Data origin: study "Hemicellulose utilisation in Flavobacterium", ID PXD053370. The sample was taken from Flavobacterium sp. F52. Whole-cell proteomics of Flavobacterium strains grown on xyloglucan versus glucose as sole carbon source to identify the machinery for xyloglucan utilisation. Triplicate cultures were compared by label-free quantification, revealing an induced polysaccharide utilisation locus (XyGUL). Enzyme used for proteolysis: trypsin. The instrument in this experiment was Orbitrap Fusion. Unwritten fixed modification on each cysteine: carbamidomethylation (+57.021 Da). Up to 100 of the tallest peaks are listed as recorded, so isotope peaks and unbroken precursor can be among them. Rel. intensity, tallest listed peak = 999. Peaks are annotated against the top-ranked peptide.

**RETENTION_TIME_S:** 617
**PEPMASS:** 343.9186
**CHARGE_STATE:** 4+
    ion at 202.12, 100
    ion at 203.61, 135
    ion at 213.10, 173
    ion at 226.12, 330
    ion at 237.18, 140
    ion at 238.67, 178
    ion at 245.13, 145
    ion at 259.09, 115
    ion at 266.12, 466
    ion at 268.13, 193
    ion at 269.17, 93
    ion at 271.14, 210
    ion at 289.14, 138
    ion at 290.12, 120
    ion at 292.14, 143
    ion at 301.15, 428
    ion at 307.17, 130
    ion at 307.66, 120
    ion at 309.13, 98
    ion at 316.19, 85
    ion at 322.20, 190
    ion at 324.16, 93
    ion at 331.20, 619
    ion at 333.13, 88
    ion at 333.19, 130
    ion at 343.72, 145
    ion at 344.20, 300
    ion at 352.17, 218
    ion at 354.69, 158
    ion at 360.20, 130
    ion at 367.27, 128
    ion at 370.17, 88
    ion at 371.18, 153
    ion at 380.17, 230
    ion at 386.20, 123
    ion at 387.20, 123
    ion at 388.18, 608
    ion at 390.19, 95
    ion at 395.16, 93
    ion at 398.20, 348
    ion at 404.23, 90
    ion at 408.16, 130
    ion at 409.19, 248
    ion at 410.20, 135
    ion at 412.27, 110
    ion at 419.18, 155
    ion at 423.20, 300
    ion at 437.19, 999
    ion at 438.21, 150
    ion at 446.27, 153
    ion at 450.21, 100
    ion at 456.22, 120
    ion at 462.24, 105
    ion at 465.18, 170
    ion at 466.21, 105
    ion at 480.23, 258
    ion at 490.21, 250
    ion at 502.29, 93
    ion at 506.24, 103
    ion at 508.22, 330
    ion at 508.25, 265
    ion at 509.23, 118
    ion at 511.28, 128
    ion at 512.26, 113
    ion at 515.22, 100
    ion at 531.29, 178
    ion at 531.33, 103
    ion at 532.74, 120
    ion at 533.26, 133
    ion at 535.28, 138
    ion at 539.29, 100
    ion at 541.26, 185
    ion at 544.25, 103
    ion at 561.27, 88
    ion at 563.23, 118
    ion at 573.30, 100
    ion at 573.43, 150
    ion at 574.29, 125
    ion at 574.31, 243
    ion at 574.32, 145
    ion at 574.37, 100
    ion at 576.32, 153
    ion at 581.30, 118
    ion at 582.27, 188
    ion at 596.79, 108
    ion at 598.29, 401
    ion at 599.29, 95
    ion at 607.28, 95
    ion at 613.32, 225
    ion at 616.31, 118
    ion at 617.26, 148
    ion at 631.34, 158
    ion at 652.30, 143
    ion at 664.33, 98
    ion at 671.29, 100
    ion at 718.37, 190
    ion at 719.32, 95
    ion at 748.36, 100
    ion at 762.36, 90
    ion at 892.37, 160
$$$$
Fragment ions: 266.12 b3, 301.15 int(GKD), 307.17 y6-H2O++, 307.66 y6-NH3++, 331.20 y3, 352.17 a5, 380.17 b5, 388.18 int(SGKD), 409.19 a6, 419.18 b6-H2O, 437.19 b6, 480.23 a7, 490.21 b7-H2O, 508.22 b7, 509.23 b7 isotope, 574.32 y5, 613.32 y6-H2O, 631.34 y6, 718.37 y7
Best candidate: GAHGGGAFSGKDPSK (99%)
Modifications: none; Intensity explained: 34%; Precursor neutral mass: 1371.645 Da; Order not fixed by the main ion series: G1-H3, K11-D12, P13-K15